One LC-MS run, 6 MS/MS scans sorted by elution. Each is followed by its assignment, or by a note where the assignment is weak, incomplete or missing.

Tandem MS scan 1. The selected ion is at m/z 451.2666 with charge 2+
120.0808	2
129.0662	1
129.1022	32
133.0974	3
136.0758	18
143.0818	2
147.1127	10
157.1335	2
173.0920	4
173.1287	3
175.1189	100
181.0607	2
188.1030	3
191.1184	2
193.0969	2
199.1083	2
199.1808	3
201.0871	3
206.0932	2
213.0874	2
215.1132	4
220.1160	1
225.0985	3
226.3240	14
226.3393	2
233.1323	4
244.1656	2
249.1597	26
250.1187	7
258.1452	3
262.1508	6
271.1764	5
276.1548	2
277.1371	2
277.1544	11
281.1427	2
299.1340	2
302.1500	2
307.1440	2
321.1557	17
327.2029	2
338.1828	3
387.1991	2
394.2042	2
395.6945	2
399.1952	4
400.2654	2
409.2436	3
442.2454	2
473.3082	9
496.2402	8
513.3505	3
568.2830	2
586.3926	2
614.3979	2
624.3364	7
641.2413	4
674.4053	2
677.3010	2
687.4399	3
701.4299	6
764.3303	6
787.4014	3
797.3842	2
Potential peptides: unassigned

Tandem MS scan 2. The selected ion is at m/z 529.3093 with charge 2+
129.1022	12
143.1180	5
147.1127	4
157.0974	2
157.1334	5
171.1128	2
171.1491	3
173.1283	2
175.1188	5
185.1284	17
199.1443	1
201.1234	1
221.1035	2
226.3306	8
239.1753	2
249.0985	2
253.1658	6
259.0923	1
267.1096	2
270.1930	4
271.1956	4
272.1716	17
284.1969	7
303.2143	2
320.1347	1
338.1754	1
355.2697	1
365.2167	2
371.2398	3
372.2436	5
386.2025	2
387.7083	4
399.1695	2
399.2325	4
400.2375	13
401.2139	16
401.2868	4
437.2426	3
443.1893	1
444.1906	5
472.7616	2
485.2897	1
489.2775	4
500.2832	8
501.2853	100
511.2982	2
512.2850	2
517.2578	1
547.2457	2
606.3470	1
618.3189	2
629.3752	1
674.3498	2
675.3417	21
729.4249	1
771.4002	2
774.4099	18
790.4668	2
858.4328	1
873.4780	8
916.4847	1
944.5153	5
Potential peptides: unidentified

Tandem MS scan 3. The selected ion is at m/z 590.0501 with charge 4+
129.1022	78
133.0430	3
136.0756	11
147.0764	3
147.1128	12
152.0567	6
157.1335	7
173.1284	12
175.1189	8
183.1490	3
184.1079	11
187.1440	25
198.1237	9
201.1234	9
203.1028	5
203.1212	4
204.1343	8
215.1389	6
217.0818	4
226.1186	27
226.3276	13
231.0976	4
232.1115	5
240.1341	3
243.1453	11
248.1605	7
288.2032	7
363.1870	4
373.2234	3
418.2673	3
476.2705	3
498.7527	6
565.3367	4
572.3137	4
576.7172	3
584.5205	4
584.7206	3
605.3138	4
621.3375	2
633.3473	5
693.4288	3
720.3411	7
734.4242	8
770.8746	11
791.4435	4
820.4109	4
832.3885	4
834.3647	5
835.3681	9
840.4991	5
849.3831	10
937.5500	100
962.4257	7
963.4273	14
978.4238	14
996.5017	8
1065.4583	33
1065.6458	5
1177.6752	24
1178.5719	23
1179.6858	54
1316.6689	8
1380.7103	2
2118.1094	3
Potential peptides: no reliable match
A peptide near this m/z would explain some peaks: ISEEDELDTK, charge 2, m/z 589.77; its peaks: y1 147.1128, b2 201.1234, y2 248.1605, y3 363.1870, y4 476.2705, y5 605.3138, y6 720.3411, y7 849.3831, y8 978.4238, y9 1065.4583

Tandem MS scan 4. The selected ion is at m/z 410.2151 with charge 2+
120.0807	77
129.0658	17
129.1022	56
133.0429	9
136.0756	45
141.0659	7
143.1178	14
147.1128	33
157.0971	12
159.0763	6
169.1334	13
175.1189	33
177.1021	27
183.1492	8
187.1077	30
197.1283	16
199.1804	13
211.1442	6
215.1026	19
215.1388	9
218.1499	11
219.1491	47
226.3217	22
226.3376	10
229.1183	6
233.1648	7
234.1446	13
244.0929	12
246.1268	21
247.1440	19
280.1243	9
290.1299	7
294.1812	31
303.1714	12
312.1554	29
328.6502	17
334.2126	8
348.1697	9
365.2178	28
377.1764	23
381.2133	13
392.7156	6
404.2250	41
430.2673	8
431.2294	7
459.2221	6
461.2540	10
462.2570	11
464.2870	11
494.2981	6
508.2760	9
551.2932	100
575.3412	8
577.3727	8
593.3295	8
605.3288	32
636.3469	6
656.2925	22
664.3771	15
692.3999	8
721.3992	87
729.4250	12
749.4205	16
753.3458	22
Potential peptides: no confident match

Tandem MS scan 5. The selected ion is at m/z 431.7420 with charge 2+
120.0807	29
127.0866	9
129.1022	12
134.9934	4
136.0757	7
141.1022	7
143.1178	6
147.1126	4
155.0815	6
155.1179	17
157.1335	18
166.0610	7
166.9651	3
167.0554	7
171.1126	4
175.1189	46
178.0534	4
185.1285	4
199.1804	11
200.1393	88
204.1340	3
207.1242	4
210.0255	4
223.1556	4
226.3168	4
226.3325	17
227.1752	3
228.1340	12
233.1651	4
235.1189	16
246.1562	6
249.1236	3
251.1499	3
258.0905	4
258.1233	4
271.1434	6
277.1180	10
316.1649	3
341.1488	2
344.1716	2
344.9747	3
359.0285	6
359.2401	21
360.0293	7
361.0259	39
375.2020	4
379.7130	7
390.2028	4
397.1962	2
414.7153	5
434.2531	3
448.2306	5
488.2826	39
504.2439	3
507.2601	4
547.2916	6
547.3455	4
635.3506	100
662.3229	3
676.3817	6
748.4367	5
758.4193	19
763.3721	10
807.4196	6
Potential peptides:
- NLFELAR	fairly confident, 90%
Explained intensity: 55%
Ion assignments:
y5: 635.3506
a2: 200.1393
y1: 175.1189
y4: 488.2826
immonium F: 120.0807
y3: 359.2401
internal LA-CO: 157.1335
b2: 228.1340
internal FE: 277.1180
y2: 246.1562
y6: 748.4367
internal LA: 185.1285
internal LFE: 390.2028
b3: 375.2020
internal FE-CO: 249.1236
b4: 504.2439

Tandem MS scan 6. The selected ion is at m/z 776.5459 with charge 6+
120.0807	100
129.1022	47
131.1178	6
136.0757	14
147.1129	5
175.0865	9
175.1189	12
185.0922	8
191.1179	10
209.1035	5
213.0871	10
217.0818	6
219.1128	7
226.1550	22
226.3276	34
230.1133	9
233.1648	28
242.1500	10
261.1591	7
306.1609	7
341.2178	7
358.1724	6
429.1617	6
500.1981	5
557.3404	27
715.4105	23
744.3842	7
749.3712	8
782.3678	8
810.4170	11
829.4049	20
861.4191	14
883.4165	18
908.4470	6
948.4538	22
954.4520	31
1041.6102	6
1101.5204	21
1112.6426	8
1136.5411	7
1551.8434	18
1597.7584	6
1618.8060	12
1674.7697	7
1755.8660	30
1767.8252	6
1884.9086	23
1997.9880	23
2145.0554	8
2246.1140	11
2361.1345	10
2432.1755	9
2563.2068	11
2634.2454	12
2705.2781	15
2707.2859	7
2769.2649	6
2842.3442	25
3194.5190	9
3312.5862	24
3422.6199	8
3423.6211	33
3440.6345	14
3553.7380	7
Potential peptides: no reliable match

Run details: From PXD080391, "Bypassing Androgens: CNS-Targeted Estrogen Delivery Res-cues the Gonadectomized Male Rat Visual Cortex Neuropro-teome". Organism of origin: Rattus norvegicus. Recorded for this sample: strain: Brown Norway; material: visual cortex; treatment: orchiectomy. Protease for the digest: trypsin. Run on Orbitrap Exploris 480.